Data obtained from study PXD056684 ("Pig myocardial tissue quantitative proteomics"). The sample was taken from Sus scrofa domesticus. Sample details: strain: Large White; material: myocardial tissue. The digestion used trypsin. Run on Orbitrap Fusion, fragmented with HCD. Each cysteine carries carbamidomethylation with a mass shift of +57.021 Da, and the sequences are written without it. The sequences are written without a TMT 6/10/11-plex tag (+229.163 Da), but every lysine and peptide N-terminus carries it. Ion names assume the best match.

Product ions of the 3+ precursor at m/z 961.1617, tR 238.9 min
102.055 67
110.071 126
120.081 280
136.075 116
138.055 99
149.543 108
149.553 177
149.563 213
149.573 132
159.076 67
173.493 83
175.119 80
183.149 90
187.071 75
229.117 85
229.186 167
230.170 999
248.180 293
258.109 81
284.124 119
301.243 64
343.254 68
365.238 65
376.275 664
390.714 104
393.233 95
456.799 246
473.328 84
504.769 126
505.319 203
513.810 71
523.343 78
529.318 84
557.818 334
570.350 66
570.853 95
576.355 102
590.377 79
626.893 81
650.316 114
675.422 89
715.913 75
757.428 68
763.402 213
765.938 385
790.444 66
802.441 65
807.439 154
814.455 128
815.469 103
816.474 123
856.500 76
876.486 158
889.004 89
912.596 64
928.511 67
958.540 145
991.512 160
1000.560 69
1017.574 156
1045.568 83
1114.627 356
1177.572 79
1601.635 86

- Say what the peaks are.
  376.275 y1 +K; 505.319 y2 +E; 807.439 y5 +TNS; 1017.574 y7 +PI; 1114.627 y8 +P; 557.818 y8²⁺; 393.233 b1 +Y; 650.316 b3 +PC; 763.402 b4 +L; 876.486 b5 +L; 991.512 b6 +D; 1177.572 b8 +AD; 1000.560 y7-NH3; 365.238 a1; 102.055 imm. E; 120.081 imm. F; 136.075 imm. Y; 230.170 whole tag

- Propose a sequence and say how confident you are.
  1. YPCLLDADGDAISFPPITNSEK | near certain

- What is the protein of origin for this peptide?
  Leucine-rich repeat-containing protein 47 (A0A8D1ZCI9), residues 448 to 469 (shared; other genes: 4).

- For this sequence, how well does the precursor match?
  Error +0.4 ppm vs. calculated m/z 961.1613.